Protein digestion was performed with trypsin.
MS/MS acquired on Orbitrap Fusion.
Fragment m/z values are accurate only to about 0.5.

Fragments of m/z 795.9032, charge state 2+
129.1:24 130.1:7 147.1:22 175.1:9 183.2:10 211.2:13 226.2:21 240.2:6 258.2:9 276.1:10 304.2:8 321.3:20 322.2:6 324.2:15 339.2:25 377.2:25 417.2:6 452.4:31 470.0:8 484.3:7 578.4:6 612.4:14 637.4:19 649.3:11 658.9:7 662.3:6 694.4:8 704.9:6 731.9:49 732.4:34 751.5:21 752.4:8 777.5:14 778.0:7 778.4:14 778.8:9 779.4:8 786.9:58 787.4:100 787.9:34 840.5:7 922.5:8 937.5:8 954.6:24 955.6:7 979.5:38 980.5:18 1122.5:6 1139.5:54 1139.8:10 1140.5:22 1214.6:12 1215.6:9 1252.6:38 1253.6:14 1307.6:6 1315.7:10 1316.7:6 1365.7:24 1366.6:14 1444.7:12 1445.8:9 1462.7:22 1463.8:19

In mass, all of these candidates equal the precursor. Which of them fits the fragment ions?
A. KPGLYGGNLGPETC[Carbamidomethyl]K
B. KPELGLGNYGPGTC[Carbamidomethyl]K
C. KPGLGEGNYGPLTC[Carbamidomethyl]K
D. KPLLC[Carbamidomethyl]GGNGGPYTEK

D, peptide KPLLC[Carbamidomethyl]GGNGGPYTEK.

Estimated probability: 0.99
Peak assignments: 129.1 [y1-H2O] | 147.1 [y1] | 226.2 [b2] | 258.2 [y2-H2O] | 276.1 [y2] | 321.3 [b3-H2O] | 339.2 [b3] | 377.2 [y3] | 452.4 [b4] | 612.4 [b5] | 637.4 [y5] | 694.4 [y6] | 731.9 [y14^2+] | 751.5 [y7] | 752.4 [y7 13C] | 786.9 [precursor-H2O^2+] | 840.5 [b8] | 922.5 [y9] | 937.5 [b10-NH3] | 954.6 [b10] | 955.6 [b10 13C] | 979.5 [y10] | 980.5 [y10 13C] | 1122.5 [y11-NH3] | 1139.5 [y11] | 1214.6 [b12] | 1215.6 [b12 13C] | 1252.6 [y12] | 1253.6 [y12 13C] | 1315.7 [b13] | 1316.7 [b13 13C] | 1365.7 [y13] | 1366.6 [y13 13C] | 1444.7 [b14] | 1445.8 [b14 13C] | 1462.7 [y14] | 1463.8 [y14 13C]